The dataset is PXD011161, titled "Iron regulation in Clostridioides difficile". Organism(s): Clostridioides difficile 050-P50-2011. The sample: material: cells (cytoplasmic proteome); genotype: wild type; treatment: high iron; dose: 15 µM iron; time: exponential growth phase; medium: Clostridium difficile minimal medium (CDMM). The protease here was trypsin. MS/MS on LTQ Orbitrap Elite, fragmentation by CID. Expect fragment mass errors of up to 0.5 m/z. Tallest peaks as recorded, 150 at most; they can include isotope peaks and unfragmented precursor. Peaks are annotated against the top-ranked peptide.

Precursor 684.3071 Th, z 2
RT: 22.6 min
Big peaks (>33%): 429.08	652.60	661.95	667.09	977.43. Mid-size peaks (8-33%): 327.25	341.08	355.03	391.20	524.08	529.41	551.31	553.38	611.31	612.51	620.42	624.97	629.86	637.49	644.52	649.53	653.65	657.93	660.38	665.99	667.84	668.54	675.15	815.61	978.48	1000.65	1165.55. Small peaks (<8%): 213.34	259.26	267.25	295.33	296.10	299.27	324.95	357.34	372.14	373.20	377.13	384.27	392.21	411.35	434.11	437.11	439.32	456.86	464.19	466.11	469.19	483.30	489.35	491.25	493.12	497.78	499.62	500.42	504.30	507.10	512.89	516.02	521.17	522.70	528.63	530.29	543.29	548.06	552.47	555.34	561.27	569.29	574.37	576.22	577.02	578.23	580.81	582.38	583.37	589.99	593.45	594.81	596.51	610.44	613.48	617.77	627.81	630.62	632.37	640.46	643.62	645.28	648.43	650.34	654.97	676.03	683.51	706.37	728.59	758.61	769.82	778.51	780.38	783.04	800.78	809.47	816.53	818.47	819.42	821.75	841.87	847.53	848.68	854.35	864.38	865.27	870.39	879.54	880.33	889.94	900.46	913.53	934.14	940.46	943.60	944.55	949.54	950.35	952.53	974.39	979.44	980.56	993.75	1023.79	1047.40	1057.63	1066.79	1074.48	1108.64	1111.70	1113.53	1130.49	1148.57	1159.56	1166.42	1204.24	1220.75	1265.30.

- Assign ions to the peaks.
  391.20 (y3) | 392.21 (y3 M+1) | 504.30 (y4) | 529.41 (y10++) | 553.38 (b5) | 675.15 (precursor-H2O++) | 815.61 (y7) | 816.53 (y7 M+1) | 864.38 (b8) | 977.43 (b9) | 978.48 (b9 M+1) | 1000.65 (y9) | 1074.48 (b10)

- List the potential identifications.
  {"M[+15.9949]YGGQSSHIPM[+15.9949]K": 0.95}

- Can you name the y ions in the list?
  y3, y4, y7, y9 and y10.

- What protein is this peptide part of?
  Protein translocase subunit SecY (prlA, A0AAX3H4F5), residues 245 to 256.